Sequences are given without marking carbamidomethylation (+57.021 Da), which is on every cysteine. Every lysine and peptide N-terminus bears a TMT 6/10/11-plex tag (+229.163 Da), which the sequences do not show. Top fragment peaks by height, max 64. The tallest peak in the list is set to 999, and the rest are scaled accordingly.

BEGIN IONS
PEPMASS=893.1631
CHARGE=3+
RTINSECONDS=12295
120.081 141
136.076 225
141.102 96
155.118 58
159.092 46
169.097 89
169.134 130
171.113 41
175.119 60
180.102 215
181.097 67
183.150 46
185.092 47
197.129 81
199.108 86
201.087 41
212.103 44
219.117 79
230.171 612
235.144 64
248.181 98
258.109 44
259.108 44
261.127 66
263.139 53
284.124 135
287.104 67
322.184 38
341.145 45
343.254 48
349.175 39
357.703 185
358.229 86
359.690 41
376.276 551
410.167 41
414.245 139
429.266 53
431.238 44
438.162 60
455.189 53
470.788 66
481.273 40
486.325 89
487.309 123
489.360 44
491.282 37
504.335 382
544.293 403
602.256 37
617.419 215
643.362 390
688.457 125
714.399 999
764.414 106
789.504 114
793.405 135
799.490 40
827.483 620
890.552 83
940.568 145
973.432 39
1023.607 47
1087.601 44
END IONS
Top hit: QADVALLM(+15.99)VPADGNFTTAIQK
Estimated confidence: 99%
Competing matches: -
PTMs: oxidation on M8
Molecular formula: C113[13C]8H199N27[15N]2O36S
Calculated monoisotopic mass: 2676.4562 Da
Intensity explained: 71%
Bond coverage: 14 of 20
Observed mass: 2676.467 Da
Peptide ends: one end was not made by the enzyme
Stretches of unproven order: V9-F15
Fragment matches:
mz,ion
376.276,y1
504.335,y2
617.419,y3
688.457,y4
789.504,y5
890.552,y6
358.229,b1
429.266,b2
544.293,b3
643.362,b4
714.399,b5
827.483,b6
940.568,b7
1087.601,b8
486.325,y2-H2O
487.309,y2-NH3
1023.607,b8-CH4SO
799.490,a6
141.102,internal PA-CO
169.097,internal PA
169.134,internal VP-CO
171.113,internal VA
197.129,internal VP
261.127,internal LM(+15.99)
284.124,internal PAD
341.145,internal PADG
455.189,internal PADGN
602.256,internal PADGNF
120.081,imm. F
230.171,cleaved tag

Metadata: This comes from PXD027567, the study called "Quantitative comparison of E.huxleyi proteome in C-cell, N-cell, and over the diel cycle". Origin (species): Emiliania huxleyi. Digested with trypsin. MS/MS on Q Exactive HF, fragmentation by HCD.